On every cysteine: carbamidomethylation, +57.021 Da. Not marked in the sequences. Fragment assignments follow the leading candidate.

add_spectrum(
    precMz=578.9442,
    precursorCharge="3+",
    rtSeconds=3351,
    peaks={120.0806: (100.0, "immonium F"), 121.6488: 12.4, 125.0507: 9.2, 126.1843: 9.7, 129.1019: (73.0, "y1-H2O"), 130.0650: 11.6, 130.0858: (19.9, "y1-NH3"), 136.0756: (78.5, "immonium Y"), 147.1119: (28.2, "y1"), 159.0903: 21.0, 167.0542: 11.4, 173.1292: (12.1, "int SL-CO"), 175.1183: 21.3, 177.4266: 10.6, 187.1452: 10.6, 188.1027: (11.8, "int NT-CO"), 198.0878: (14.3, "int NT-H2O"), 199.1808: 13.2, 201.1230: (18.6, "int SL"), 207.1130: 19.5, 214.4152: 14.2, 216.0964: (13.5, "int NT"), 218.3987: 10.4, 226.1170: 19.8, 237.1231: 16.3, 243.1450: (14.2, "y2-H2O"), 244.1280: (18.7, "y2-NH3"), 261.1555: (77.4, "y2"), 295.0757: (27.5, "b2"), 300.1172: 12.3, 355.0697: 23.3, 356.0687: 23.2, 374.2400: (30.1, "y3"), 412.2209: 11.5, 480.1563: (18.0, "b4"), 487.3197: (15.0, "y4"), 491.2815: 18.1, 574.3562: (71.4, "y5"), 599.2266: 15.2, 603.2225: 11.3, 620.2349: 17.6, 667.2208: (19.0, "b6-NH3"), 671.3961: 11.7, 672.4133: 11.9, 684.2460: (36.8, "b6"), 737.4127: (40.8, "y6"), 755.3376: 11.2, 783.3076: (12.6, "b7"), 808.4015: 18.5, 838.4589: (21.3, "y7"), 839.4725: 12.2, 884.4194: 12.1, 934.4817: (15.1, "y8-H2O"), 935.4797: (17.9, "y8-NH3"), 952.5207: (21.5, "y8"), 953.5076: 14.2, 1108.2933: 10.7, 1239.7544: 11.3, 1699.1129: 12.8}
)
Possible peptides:
1) M(ox)M(ox)QGFGVNTYSLINK	99%
Mods: oxidation on M1 and oxidation on M2 | Formula: C75H119N19O24S2 | Precursor error: -0.5 ppm | Intensity explained: 64% | Precursor neutral mass: 1733.811 Da | Order not fixed by the main ion series: Q3-G4, F5-G6

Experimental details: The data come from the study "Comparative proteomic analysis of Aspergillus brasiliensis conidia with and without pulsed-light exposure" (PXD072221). This sample is of Aspergillus brasiliensis CBS 101740 origin. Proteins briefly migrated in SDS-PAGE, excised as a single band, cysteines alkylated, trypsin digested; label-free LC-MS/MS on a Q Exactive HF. Experimental condition: strain: CBS 101740; material: conidia; treatment: untreated control; dose: 0 J/cm2. Digestion of the proteins employed trypsin. The spectra were recorded on Q Exactive HF.